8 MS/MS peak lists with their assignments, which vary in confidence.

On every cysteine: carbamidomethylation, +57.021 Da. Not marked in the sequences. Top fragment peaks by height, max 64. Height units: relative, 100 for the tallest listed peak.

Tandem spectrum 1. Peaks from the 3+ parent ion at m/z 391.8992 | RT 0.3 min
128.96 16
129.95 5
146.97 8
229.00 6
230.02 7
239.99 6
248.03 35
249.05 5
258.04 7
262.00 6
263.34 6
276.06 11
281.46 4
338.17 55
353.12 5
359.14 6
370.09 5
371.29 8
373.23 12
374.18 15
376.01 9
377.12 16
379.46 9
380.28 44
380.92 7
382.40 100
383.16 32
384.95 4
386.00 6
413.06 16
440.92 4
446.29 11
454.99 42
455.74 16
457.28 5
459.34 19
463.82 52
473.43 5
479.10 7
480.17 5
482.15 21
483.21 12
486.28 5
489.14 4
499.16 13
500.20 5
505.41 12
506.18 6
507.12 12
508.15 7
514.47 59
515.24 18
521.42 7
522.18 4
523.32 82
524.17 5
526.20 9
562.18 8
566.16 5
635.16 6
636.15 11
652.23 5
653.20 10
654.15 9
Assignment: KQLELGKETK
Estimated probability: 99%
Fragment assignments: b2^2 or y1-H2O (128.96) | y1 (146.97) | y2-H2O (230.02) | y2 (248.03) | y6^2 (338.17) | y3-H2O (359.14) | b3 (370.09) | y3 (377.12) | y8^2 (459.34) | b8^2 (463.82) | b4-NH3 (482.15) | b4 (499.16) | b4 M+1 (500.20) | y4 or b9-H2O^2 (505.41) | b9^2 (514.47) | y9^2 (523.32) | y5 (562.18)

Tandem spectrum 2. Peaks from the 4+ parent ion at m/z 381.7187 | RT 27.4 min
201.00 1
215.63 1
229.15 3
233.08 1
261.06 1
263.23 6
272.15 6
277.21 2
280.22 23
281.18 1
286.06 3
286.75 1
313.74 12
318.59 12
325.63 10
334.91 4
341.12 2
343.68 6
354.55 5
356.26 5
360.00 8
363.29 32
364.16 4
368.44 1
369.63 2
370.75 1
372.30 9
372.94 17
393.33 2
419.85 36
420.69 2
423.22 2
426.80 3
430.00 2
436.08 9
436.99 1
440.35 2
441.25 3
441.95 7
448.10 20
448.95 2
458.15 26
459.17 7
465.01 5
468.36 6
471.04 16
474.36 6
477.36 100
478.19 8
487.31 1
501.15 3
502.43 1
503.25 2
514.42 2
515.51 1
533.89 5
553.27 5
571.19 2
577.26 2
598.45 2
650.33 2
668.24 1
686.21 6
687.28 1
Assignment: LSQELDLVSHKVR
Estimated probability: 99%
Fragment assignments: y7^3 (280.22) | y5^2 (313.74) | y8^3 (318.59) | b6^2 (343.68) | y6^2 (363.29) | y7^2 (419.85) | y11-H2O^3 (436.08) | b4 (458.15) | b4 M+1 (459.17) | y12^3 (471.04) | y8^2 (477.36) | y9^2 (533.89) | b5 (571.19) | b6 (686.21) | b6 M+1 (687.28)

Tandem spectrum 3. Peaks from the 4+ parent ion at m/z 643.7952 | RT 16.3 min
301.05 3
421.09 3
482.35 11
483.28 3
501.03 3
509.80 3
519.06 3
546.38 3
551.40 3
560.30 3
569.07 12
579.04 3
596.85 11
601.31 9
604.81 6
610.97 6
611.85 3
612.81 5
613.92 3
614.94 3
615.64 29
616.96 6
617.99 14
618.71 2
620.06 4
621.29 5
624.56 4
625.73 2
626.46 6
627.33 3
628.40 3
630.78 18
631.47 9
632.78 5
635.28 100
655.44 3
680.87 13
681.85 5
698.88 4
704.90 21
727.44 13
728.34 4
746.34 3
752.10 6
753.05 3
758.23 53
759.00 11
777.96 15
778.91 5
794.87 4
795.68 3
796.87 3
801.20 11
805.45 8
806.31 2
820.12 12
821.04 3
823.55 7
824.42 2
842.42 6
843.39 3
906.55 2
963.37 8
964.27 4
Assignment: NGECATKKETCTTKPGETCMIR
Estimated probability: 99%
Fragment assignments: b3 (301.05) | y8^2 (482.35) | y10^2 (596.85) | b11-H2O^2 (631.47) | y18^3 (704.90) | y12^2 (727.44) | y19^3 (758.23) | y13^2 (777.96) | y20^3 (801.20) | y21^3 (820.12) | y14^2 (842.42) | y15^2 (906.55) | y8 (963.37) | y8 M+1 (964.27)

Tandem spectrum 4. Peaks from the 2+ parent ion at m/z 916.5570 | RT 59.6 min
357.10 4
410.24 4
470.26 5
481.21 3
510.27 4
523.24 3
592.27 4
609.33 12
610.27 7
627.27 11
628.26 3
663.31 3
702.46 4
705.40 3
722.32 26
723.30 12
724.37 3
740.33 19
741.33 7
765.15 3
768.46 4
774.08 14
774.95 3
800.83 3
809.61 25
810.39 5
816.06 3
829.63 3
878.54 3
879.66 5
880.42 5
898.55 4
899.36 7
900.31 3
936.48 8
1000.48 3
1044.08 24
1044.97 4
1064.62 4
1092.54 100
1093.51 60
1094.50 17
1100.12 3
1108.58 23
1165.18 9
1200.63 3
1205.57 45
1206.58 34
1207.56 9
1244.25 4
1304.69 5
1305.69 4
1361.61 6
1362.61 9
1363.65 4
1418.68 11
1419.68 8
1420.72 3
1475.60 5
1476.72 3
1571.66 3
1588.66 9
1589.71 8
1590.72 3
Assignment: MDALRLPRRPGVLLPK
Estimated probability: 90%
Fragment assignments: y3 (357.10) | y4 (470.26) | y6-NH3 (609.33) | y7-H2O (705.40) | b8-NH3 (936.48) | b9-NH3 (1092.54) | b9-NH3 M+1 (1093.51) | b12 (1362.61) | b12 M+1 (1363.65) | b13 (1475.60) | b13 M+1 (1476.72) | b14-NH3 (1571.66) | b14 (1588.66) | b14 M+1 (1589.71)

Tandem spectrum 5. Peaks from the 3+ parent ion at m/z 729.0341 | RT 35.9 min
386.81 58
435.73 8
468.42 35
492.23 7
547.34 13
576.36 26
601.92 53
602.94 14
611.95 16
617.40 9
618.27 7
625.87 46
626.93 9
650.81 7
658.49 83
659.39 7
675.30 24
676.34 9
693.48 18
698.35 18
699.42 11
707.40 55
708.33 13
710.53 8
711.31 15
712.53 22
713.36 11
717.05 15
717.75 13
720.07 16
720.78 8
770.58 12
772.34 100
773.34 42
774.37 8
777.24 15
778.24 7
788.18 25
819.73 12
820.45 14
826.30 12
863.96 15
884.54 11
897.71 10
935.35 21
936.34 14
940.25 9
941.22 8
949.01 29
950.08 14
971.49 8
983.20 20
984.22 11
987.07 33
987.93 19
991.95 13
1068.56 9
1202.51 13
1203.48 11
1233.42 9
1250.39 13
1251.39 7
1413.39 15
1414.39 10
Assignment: CQEEVSHIPAVYPGAFRPK
Estimated probability: 99%
Fragment assignments: y7^2 (386.81) | b7^2 (435.73) | y8^2 (468.42) | b8^2 (492.23) | y4 (547.34) | b10^2 (576.36) | y11^2 (601.92) | b11^2 (625.87) | y12^2 (658.49) | y6 (675.30) | y6 M+1 (676.34) | b12-H2O^2 (698.35) | b12^2 (707.40) | y14^2 (770.58) | y7 (772.34) | y7 M+1 (773.34) | b15^2 or y15^2 (819.73) | y16^2 or b16-H2O^2 (884.54) | y8 (935.35) | y8 M+1 (936.34) | y17^2 (949.01) | b17^2 (971.49) | b8 (983.20) | b8 M+1 (984.22) | y11 (1202.51) | y11 M+1 (1203.48) | b11 (1250.39) | b11 M+1 (1251.39) | b12 (1413.39) | b12 M+1 (1414.39)

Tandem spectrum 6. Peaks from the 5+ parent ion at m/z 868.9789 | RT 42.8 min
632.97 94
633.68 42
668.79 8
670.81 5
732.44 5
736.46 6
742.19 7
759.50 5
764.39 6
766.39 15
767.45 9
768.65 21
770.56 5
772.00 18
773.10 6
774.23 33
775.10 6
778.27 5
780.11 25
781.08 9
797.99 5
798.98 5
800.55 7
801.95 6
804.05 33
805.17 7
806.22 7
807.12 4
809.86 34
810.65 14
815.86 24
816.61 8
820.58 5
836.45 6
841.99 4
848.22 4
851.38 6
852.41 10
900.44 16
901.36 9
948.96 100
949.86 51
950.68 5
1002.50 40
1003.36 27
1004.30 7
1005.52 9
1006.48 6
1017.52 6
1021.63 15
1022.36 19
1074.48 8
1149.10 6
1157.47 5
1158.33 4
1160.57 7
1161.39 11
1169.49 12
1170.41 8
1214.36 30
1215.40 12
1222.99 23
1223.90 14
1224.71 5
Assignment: unknown

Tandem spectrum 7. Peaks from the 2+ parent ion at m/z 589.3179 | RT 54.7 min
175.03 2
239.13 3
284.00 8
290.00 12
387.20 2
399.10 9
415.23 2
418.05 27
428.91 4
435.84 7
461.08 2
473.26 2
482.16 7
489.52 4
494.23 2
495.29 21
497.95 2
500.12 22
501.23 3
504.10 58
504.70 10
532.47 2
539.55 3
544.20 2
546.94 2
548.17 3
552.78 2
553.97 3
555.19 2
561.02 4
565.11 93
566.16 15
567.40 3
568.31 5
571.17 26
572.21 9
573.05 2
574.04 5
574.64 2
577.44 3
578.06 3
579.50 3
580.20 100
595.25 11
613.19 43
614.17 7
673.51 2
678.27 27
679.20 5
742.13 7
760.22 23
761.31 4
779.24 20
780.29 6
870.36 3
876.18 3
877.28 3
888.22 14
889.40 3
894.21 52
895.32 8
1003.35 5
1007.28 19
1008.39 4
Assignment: no peptide assigned

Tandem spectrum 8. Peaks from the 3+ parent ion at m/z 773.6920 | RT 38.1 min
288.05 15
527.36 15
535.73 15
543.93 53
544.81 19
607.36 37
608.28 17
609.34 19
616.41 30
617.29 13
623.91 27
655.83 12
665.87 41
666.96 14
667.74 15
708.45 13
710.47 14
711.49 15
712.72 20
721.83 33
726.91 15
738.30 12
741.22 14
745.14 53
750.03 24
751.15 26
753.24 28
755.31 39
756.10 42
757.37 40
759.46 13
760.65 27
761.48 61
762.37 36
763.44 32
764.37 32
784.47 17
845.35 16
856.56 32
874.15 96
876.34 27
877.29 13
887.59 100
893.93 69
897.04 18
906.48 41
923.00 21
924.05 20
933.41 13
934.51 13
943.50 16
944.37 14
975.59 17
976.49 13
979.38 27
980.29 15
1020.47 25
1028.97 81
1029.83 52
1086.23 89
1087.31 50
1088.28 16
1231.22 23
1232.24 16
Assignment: unassigned

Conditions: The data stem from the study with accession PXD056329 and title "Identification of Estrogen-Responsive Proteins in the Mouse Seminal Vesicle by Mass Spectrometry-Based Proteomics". The sample derives from Mus musculus. Digestion was done with trypsin. Instrument: LTQ Orbitrap Velos. Fragment m/z values are accurate only to about 0.5.